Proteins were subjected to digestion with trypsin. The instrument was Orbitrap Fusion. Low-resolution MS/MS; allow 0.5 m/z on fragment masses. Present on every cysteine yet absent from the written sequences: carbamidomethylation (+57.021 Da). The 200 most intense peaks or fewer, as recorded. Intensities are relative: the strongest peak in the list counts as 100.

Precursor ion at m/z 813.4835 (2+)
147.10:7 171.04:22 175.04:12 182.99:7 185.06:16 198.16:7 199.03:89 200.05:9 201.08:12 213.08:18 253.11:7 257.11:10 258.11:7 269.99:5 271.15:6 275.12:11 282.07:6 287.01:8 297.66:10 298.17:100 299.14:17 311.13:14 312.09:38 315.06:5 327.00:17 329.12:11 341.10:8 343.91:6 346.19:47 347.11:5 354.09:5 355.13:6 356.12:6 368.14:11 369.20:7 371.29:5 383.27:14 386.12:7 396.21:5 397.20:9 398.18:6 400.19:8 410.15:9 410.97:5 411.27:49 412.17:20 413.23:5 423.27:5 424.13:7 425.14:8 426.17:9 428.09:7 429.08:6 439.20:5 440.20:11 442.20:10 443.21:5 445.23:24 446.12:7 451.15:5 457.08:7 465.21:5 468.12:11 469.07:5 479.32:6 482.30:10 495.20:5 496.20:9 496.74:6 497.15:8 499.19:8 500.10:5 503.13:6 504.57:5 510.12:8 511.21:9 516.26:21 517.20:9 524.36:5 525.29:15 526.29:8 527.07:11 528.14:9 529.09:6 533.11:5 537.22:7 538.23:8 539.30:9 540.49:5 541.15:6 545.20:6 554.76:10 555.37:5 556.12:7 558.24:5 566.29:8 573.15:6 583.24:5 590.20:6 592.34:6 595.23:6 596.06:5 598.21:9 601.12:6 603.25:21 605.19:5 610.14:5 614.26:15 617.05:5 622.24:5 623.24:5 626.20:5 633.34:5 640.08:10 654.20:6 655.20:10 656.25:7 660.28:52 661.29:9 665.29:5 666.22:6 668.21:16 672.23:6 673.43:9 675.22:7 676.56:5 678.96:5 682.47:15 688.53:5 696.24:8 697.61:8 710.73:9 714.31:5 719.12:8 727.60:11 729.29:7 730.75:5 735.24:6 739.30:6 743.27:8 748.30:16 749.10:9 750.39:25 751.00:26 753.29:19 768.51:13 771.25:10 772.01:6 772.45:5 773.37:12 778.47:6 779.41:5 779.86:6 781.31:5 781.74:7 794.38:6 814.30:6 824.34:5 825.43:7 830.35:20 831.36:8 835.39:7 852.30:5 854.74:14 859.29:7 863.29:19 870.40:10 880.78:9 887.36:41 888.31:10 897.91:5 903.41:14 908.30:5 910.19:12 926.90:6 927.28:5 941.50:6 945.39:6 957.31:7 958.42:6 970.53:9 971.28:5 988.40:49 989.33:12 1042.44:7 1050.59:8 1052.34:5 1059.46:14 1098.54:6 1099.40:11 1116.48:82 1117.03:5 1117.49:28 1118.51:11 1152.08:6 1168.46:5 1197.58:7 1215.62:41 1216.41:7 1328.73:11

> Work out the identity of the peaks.
y1 +K 147.10, y2 +Q 275.12, y3 +A 346.19, y4 +V 445.23, y5 +A 516.26, y6 +S 603.25, y7 +G 660.28, y8 +I 773.37, y9 +G 830.35, y10 +G 887.36, y11 +T 988.40, y12 +A 1059.46, y13 +G 1116.48, y14 +V 1215.62, y15 +I 1328.73, b2 +VV 199.03, b3 +V 298.17, b4 +I 411.27, b8 739.30, y2-H2O 257.11, y3-NH3 329.12, y5-NH3 499.19, y10-NH3 870.40, y12-NH3 1042.44, y13-H2O 1098.54, y14-H2O 1197.58, b9-H2O 778.47, b10-H2O 835.39, a2 171.04, a4 383.27, a5 482.30, a6 539.30, y4 isotope 446.12, y5 isotope 517.20, y7 isotope 661.29, y9 isotope 831.36, y10 isotope 888.31, y11 isotope 989.33

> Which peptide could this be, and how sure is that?
VVVIVGATGGIGSAVAQK [secure, 99%]

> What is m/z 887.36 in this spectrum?
At m/z 887.36 the ion is y10, which denotes the last 10 residues (GGIGSAVAQK), charge 1+.